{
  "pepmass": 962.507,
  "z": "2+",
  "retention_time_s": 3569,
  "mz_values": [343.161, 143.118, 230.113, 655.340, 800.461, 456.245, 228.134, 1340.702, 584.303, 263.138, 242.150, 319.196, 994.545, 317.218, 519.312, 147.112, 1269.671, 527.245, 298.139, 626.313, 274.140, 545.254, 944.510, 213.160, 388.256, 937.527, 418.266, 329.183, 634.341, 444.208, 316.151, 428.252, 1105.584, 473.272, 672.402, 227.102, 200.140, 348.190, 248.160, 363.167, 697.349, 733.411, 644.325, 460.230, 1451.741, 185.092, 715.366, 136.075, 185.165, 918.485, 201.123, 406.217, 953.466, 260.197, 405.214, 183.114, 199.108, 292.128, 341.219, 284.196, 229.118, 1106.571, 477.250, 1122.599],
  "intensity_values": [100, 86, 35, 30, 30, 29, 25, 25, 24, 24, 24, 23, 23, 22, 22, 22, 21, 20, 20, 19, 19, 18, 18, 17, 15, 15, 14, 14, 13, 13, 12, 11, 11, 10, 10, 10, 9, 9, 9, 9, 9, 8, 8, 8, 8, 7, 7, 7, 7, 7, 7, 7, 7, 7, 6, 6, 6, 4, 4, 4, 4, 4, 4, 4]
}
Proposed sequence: (cam)-IGDLQAFQGHGAGNLAGLK - moderate
Precursor neutral mass: 1922.999 Da
Peak identities:
ion	m/z
y1 +K	147.112
y2 +L	260.197
y3 +G	317.218
y4 +A	388.256
y7 +GNL	672.402
y9 +GA	800.461
y10 +H	937.527
y11 +G	994.545
y12 +Q	1122.599
y13 +F	1269.671
y14 +A	1340.702
b2 +(cam)-IG	228.134
b3 +D	343.161
b4 +L	456.245
b5 +Q	584.303
b6 +A	655.340
y12-NH3	1105.584
y15-NH3	1451.741
a1	143.118
a2	200.140
a4	428.252
int(DL-CO)	201.123
int(DL)	229.118
int(LQ)	242.150

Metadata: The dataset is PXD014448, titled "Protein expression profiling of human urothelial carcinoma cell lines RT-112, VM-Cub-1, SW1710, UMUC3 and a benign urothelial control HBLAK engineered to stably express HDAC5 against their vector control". The sample material stems from Homo sapiens. Experimental condition: strain: VM-CUB-1; material: cultured cells; genotype: empty vector control; health: urothelial carcinoma; medium: DMEM GlutaMAX with 10% fetal calf serum. Protease: trypsin. Note that the data were acquired on Q Exactive with HCD fragmentation.